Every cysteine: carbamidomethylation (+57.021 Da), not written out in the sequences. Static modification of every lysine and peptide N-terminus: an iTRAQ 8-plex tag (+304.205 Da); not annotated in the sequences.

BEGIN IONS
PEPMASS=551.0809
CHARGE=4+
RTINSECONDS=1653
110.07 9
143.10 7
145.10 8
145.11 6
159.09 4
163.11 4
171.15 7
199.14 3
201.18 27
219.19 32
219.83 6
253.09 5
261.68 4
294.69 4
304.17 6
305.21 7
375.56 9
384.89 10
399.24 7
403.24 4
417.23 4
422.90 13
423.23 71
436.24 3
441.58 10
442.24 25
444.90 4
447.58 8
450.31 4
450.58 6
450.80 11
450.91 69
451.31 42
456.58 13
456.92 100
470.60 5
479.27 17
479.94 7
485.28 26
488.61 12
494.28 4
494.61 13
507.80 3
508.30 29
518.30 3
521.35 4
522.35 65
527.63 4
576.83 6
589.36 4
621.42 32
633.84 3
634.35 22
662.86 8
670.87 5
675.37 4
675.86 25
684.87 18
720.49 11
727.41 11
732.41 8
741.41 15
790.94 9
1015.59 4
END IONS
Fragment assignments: 451.31 is y1; 522.35 is y2; 261.68 is y2(2+); 621.42 is y3; 720.49 is y4; 1015.59 is b3; 508.30 is b3(2+); 576.83 is b4(2+); 384.89 is b4(3+); 634.35 is b5(2+); 423.23 is b5(3+); 684.87 is b6(2+); 456.92 is b6(3+); 741.41 is b7(2+); 494.61 is b7(3+); 790.94 is b8(2+); 527.63 is b8(3+); 675.86 is b6-H2O(2+); 732.41 is b7-H2O(2+); 171.15 is VV-CO internal; 199.14 is VV internal; 253.09 is DH internal; 110.07 is immonium H; 305.21 is tag ion
Proposed sequence: YKDHDTIVVAK
Assignment confidence: very strong, 99%
PTMs: only the fixed ones
Calculated mass: 2200.2984 Da
Share of listed intensity explained: 56%
Cleavages seen: 8 of 10
Taxon: Penaeus vannamei
Residues the ladder does not order: Y1-D3

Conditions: In terms of species, the sample is from Penaeus vannamei. Conditions of this sample: material: hepatopancreas; treatment: white spot syndrome virus infection; time: 12 h post infection. The protease used was trypsin. Analysis was carried out on Q Exactive HF.